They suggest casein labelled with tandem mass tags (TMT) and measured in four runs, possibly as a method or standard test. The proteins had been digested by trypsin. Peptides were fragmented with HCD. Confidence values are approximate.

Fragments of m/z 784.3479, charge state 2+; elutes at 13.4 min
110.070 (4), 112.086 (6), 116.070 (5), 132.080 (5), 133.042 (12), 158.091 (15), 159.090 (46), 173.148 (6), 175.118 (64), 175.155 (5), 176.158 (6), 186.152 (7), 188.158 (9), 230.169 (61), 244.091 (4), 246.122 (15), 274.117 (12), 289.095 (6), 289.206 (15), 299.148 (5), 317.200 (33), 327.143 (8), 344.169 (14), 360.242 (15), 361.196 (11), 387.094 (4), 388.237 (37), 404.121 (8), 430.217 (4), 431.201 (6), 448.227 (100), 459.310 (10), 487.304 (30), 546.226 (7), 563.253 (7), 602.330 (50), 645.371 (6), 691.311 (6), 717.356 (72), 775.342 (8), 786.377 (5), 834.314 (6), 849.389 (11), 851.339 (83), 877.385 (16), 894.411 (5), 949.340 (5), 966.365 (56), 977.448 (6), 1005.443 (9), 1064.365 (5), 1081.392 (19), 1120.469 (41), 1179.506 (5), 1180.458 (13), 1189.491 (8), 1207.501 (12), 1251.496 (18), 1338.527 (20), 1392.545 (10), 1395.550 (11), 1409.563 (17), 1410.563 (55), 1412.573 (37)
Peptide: [+229.1629]-SAVDDC[+57.0215]QDSWR
Estimated confidence: near certain, 99%
Modified residues: a TMT 6/10/11-plex tag on the N-terminus and carbamidomethylation on C6
Theoretical neutral mass: 1566.6936 Da
Backbone bonds with an ion: 10 of 10
Precursor neutral mass: 1566.681 Da
Order taken from the database: none
Assignments: 112.086 imm(R-NH3), 133.042 imm(C(cam)), 158.091 y1-NH3, 159.090 imm(W), 175.118 y1, 230.169 tag ion, 244.091 internal QD, 246.122 internal SW-CO, 274.117 internal SW, 289.095 internal C[+57.0215]Q, 289.206 a1, 317.200 b1, 344.169 y2-NH3, 360.242 a2, 361.196 y2, 388.237 b2, 404.121 internal DC[+57.0215]Q, 430.217 y3-H2O, 431.201 y3-NH3, 448.227 y3, 459.310 a3, 487.304 b3, 546.226 y4-NH3, 563.253 y4, 602.330 b4, 691.311 y5, 717.356 b5, 775.342 parent-H2O++, 834.314 y6-NH3, 849.389 a6, 851.339 y6, 877.385 b6, 949.340 y7-NH3, 966.365 y7, 977.448 a7, 1005.443 b7, 1064.365 y8-NH3, 1081.392 y8, 1120.469 b8, 1179.506 a9, 1180.458 y9, 1189.491 b9-H2O, 1207.501 b9, 1251.496 y10